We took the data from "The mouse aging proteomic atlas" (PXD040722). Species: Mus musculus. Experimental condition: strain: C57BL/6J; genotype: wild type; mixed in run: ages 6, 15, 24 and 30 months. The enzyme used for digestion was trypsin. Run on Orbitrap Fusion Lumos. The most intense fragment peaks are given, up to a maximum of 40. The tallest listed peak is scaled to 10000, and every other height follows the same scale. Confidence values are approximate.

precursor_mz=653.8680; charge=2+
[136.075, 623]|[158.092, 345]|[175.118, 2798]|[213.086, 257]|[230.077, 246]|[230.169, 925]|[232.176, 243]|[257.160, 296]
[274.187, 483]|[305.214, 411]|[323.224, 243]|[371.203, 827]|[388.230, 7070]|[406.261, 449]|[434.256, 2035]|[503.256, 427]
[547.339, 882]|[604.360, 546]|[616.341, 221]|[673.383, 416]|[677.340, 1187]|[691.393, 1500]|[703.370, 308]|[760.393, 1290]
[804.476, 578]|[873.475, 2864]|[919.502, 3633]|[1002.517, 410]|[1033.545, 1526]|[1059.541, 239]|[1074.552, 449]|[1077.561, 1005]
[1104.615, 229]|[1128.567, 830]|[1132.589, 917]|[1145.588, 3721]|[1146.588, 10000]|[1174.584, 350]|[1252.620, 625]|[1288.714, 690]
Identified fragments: 388.230: y3 | 919.502: b6 | 873.475: y8 | 175.118: y1 | 434.256: b1 | 1033.545: b7 | 691.393: b4 | 760.393: y7 | 547.339: b2 | 371.203: y3-NH3 | 804.476: b5 | 604.360: b3 | 274.187: y2 | 406.261: a1 | 503.256: y4 | 673.383: b4-H2O | 305.214: intact tag | 158.092: y1-NH3 | 703.370: y6 | 257.160: y2-NH3 | 230.077: internal DN | 616.341: y5
Suggested sequence: (tmtpro)-ELGSLDNVR
Certainty: 99%
Runners-up: -
Elemental formula: C49[13C]7H96N14[15N]2O19
Theoretical neutral mass: 1305.7213 Da
Mass error: +0.1 ppm
Matched intensity: 56%
Bond coverage: 8 of 8
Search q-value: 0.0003
From protein: Biliverdin reductase A (Blvra, Q9CY64)
Residues: 46-54
Organism: Mus musculus
Observed mass: 1305.721 Da
Order taken from the database: none